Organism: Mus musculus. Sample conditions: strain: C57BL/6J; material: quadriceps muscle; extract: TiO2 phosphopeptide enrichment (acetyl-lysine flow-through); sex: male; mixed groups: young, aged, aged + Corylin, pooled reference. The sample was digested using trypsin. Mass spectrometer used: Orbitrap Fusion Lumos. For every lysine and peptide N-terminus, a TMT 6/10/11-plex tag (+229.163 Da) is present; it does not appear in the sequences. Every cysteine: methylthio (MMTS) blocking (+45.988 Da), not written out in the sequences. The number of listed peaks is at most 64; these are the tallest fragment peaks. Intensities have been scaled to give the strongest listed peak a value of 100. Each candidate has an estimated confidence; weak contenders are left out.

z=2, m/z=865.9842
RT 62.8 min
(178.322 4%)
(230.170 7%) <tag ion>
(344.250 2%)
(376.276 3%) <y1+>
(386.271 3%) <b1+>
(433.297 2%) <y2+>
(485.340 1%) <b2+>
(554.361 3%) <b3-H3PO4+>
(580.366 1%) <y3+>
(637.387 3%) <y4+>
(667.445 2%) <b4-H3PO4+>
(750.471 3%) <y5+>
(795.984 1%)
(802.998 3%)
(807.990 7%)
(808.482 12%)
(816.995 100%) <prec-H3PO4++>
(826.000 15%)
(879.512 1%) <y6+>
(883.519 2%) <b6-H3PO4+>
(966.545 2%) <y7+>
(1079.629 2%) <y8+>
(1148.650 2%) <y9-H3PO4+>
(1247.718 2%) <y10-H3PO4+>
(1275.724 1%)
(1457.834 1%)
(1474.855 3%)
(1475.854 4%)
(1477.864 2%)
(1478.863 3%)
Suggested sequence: RVS(ph)LSEIGFGK
Estimated confidence: confident
Competing matches: n/a
Modified residues: phosphorylation on S3
Molecular formula: C69[13C]8H130N17[15N]2O23P
Calculated monoisotopic mass: 1729.9534 Da
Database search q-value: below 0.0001
Protein: Cyclin-dependent kinase 16 (Cdk16, Q04735)
Protein positions: 151-161
Species: Mus musculus
Observed mass: 1729.954 Da